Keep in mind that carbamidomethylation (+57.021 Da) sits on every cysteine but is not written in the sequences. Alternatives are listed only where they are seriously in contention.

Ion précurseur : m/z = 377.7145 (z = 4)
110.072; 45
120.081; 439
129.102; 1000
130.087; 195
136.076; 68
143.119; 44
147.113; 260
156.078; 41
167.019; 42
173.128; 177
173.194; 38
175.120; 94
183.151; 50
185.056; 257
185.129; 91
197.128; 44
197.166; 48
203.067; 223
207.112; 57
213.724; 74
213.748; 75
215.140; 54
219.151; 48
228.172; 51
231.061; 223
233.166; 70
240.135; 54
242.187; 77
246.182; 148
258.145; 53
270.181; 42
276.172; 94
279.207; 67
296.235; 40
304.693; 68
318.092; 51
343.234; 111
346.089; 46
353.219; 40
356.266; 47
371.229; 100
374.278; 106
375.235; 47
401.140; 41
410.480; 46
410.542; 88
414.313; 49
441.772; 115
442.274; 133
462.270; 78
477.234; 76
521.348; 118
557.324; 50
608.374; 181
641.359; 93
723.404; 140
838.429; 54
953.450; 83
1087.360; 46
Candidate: IKITVDDDSFKVK
Match probability: 0.99
Modified residues: none
Calculated mass: 1506.8294 Da
Explained intensity: 52%
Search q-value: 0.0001
Protein: Galectin (DPMN_086800, A0A9D4KT01)
Position in protein: 99-111
Observed mass: 1506.829 Da
Order not fixed by the main ion series: I1-K2, I3-V5
Explained peaks:
y1-H2O 129.10
imm. F 120.08
y1 147.11
y1-NH3 130.09
y5 608.37
y2 246.18
y6 723.40
y4 521.35
int(KIT) 343.23
y3 374.28
y8 953.45
int(SFKV) 462.27
b2 242.19
y8(2+) 477.23
y5(2+) 304.69
y7 838.43
y2-H2O 228.17
int(DDS) 318.09
y3-H2O 356.27
int(DDD) 346.09

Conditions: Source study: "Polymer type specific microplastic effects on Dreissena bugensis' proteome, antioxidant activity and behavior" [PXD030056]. The biological source of the sample is Dreissena rostriformis bugensis. Experimental condition: material: digestive gland. Proteolytic enzyme: trypsin. Acquired on Q Exactive HF-X.